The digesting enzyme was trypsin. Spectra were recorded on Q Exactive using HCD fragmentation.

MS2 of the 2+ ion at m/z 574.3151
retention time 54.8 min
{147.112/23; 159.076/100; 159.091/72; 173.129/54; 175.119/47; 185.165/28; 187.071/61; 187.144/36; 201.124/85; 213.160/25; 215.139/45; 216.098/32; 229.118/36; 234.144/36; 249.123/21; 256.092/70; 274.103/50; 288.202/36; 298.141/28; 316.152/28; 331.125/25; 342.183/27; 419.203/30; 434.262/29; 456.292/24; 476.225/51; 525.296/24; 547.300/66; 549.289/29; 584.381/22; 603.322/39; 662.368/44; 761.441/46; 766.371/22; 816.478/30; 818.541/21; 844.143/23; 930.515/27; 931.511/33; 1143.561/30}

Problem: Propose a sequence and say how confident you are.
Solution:
1. DASIVLDSLSK, probability 99%

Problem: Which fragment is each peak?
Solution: 147.112: y1 | 159.076: a2 | 187.071: b2 | 234.144: y2 | 256.092: b3-H2O | 274.103: b3 | 298.141: internal LDS-H2O | 316.152: internal LDS | 434.262: y4 | 549.289: y5 | 662.368: y6 | 761.441: y7